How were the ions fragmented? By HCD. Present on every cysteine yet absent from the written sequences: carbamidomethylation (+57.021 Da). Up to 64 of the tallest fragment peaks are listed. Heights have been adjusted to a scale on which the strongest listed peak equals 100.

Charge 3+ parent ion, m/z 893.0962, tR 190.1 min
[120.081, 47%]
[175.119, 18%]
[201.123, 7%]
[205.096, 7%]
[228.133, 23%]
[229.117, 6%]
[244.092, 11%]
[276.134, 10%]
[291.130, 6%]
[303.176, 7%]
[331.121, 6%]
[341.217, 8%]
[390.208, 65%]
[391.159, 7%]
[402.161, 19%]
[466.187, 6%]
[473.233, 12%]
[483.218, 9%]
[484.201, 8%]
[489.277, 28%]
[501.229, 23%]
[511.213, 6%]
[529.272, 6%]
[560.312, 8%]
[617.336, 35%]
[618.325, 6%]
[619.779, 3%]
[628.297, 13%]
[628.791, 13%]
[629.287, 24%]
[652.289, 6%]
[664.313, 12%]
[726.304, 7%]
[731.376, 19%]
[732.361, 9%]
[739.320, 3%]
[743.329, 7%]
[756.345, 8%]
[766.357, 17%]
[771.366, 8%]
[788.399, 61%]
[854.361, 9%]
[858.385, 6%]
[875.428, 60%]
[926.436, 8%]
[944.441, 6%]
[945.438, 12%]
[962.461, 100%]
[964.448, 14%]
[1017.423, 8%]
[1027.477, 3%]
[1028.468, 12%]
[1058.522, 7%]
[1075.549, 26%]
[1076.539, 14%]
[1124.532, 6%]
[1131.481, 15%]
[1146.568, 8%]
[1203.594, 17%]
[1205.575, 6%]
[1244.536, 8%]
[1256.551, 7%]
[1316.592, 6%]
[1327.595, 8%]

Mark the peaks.
y1 +R 175.119; y2 +Q 303.176; y3 +S 390.208; y4 +V 489.277; y5 +A 560.312; y6 +G 617.336; y7 +N 731.376; y8 +G 788.399; y9 +S 875.428; y10 +S 962.461; y11 +L 1075.549; y13 +GA 1203.594; b4 402.161; b5 +V 501.229; b6 +Q 629.287; b7 +N 743.329; b10 +N[Deamidated]GL 1028.468; b13 +IDA 1327.595; y8-NH3 771.366; y10-H2O 944.441; y10-NH3 945.438; y11-NH3 1058.522; y11-H2O++ 529.272; b5-H2O 483.218; b5-NH3 484.201; b7-NH3 726.304; a5 473.233; internal-LS 201.123; internal-FG 205.096; internal-QV 228.133; internal-ID 229.117; internal-DQ 244.092; internal-AFG 276.134; internal-SDQ 331.121; internal-DAFG 391.159; imm. F 120.081

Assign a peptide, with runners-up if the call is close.
ASDQVQNN[Deamidated]GLIDAFGALSSGNGAVSQR
Confidence in the match: 98%

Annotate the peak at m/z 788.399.
m/z 788.399 is identified as y8, representing the last 8 residues (GNGAVSQR), charge 1+.

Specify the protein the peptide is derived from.
Calcium-activated chloride channel regulator 1 (CLCA1, A8K7I4), residues 459 to 485.

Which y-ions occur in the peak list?
y1, y2, y3, y4, y5, y6, y7, y8, y9, y10, y11 and y13.